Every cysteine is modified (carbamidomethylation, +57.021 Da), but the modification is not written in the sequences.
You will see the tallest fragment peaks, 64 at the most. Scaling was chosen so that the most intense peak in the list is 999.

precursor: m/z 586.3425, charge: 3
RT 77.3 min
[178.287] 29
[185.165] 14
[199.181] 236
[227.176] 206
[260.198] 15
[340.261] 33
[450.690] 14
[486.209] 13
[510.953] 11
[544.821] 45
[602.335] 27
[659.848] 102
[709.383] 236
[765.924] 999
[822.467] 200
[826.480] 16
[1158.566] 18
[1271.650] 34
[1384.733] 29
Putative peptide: ILLVDDDRE(me)LTSLLK
Confidence in the match: toss-up
Alternative assignments: ILLVDDDR(me)ELTSLLK, long shot; ILLVDDD(me)RELTSLLK, long shot
Protein match: Transcriptional regulatory protein CpxR (cpxR, P0AE89)
Residues: 4-18
Organism: Escherichia coli
Precursor neutral mass: 1756.006 Da
Explained peaks (top candidate):
ion	m/z
a2	199.181
b2	227.176
y2	260.198
b3	340.261
y13+++	510.953
y9++	544.821
y10++	602.335
y11++	659.848
y12++	709.383
y13++	765.924
y14++	822.467
b12	1384.733

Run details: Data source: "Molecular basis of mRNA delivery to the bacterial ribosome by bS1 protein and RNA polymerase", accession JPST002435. Sample species: Escherichia coli. Conditions of this sample: fraction: peptide SEC fraction 8. The sample was digested using trypsin. Run on Orbitrap Fusion Lumos, fragmented with HCD.